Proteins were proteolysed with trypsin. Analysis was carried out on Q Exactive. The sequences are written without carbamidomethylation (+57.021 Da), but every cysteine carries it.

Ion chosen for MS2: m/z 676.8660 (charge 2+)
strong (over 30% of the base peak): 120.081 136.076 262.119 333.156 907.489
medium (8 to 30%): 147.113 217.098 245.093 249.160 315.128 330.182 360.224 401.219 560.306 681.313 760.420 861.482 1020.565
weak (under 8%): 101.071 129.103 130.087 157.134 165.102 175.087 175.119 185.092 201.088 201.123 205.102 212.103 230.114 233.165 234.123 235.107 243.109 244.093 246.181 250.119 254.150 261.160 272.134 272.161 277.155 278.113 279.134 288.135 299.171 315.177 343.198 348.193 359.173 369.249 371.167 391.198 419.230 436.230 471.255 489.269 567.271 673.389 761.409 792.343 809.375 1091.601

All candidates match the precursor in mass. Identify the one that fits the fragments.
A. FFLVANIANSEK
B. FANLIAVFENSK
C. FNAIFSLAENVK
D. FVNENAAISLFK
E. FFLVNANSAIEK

FNAIFSLAENVK, choice C.

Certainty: 0.85
Competing matches: FNAIFSIAENVK (prob. 0.10)
What each peak is (first sequence):
120.08  imm(F)
129.10  y1-H2O
130.09  y1-NH3
147.11  y1
201.09  internal-AE
201.12  internal-SL
217.10  internal-FS-H2O
233.17  internal-IF-CO
234.12  a2
235.11  internal-FS
244.09  internal-EN
245.09  b2-NH3
246.18  y2
254.15  internal-SLA-H2O
261.16  internal-IF
262.12  b2
272.16  internal-SLA
299.17  internal-NAI
315.13  internal-AEN
330.18  internal-IFS-H2O
333.16  b3
343.20  y3-NH3
348.19  internal-IFS
360.22  y3
419.23  internal-AIFS
471.26  y4-H2O
489.27  y4
560.31  y5
673.39  y6
760.42  y7
907.49  y8
1020.57  y9
1091.60  y10
Likely co-fragmented peptide: LYNYFNQNYQNMFNR, charge 3, m/z 676.97; its peaks: y1 175.12, b2 277.16, b3 391.20, y3 436.23, y4 567.27, y5 681.31, y6 809.38